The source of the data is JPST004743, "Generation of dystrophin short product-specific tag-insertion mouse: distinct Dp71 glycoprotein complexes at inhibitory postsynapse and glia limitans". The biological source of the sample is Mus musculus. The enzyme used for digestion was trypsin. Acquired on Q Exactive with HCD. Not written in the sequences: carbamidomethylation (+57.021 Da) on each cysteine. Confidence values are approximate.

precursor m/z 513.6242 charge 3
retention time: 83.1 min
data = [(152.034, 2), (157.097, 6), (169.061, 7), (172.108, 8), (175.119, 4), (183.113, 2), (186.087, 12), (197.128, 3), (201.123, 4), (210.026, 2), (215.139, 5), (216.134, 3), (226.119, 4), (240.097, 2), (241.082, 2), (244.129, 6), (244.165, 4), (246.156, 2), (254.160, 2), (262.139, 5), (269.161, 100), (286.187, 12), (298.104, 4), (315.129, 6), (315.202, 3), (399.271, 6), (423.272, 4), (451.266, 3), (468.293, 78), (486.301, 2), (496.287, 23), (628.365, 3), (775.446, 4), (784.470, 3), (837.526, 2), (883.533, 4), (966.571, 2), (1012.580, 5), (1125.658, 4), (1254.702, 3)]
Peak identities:
262.139 y2
628.365 y6
784.470 y7
883.533 y8
1012.580 y9
1125.658 y10
1254.702 y11
157.097 b2
244.129 y2-H2O
Best candidate: VGQEIEVRPGIVS(fo)K (tentative, 40%); or anything else (tentative, 60%)